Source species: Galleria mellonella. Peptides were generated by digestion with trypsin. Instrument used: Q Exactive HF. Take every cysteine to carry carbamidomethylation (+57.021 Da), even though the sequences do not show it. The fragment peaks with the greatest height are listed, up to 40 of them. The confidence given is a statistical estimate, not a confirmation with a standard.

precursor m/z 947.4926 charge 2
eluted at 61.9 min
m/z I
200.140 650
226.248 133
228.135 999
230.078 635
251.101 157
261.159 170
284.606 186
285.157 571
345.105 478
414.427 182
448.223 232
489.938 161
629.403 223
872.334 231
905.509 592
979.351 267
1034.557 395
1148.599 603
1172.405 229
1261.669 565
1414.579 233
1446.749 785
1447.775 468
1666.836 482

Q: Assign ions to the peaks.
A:
y5	629.403
y7	905.509
y8	1034.557
y9	1148.599
y10	1261.669
y12	1446.749
y14	1666.836
b2	228.135
b3	285.157
b4	448.223
a2	200.140

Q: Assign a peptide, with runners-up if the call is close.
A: NLGYGQLNEFEQQLLK
Certainty: near certain, 99%
Other candidates: none close

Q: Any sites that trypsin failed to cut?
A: No missed cleavages.

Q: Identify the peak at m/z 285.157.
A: You are looking at b3 at m/z 285.157, which corresponds to the first 3 residues (NLG), charge 1+.

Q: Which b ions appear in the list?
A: b2, b3 and b4.